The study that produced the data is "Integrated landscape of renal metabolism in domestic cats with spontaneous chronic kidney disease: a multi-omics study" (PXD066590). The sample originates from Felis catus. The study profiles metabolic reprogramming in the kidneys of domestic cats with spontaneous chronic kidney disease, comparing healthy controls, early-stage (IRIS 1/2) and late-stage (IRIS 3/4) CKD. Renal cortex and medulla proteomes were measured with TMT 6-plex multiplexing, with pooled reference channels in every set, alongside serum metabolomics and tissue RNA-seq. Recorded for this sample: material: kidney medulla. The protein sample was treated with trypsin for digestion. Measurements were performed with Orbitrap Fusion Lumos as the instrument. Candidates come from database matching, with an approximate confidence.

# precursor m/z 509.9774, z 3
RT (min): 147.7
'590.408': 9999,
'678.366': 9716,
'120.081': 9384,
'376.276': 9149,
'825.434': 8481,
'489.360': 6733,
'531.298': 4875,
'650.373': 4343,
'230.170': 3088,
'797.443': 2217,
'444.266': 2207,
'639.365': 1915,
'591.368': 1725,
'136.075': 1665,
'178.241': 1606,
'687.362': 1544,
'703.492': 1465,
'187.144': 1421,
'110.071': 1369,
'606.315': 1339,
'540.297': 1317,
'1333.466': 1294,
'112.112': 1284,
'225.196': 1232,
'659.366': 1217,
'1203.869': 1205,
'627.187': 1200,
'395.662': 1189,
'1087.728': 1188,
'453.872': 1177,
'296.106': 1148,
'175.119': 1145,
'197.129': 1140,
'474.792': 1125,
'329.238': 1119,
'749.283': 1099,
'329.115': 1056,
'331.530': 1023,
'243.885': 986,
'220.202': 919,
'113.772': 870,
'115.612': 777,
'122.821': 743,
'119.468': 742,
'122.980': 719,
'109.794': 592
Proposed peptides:
- (tmt)-VN(deam)SFFITLK(tmt) (0.99)
Precursor mass error: -0.7 ppm; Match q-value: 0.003; Protein match: Apolipoprotein A-IV (APOA4, M3W955); Protein positions: 351-359; Organism: Felis catus; Neutral mass: 1526.910 Da
Identified fragments:
'590.408': 9999 <y3>,
'678.366': 9716 <b4>,
'120.081': 9384 <imm F>,
'376.276': 9149 <y1>,
'825.434': 8481 <b5>,
'489.360': 6733 <y2>,
'531.298': 4875 <b3>,
'650.373': 4343 <a4>,
'230.170': 3088 <cleaved tag>,
'797.443': 2217 <a5>,
'444.266': 2207 <b2>,
'639.365': 1915 <unknown>,
'591.368': 1725 <unknown>,
'136.075': 1665 <unknown>,
'178.241': 1606 <unknown>,
'687.362': 1544 <unknown>,
'703.492': 1465 <y4>,
'187.144': 1421 <unknown>,
'110.071': 1369 <unknown>,
'606.315': 1339 <unknown>,
'540.297': 1317 <unknown>,
'1333.466': 1294 <unknown>,
'112.112': 1284 <unknown>,
'225.196': 1232 <unknown>,
'659.366': 1217 <unknown>,
'1203.869': 1205 <unknown>,
'627.187': 1200 <unknown>,
'395.662': 1189 <unknown>,
'1087.728': 1188 <unknown>,
'453.872': 1177 <unknown>,
'296.106': 1148 <unknown>,
'175.119': 1145 <unknown>,
'197.129': 1140 <unknown>,
'474.792': 1125 <unknown>,
'329.238': 1119 <b1>,
'749.283': 1099 <unknown>,
'329.115': 1056 <unknown>,
'331.530': 1023 <unknown>,
'243.885': 986 <unknown>,
'220.202': 919 <unknown>,
'113.772': 870 <unknown>,
'115.612': 777 <unknown>,
'122.821': 743 <unknown>,
'119.468': 742 <unknown>,
'122.980': 719 <unknown>,
'109.794': 592 <unknown>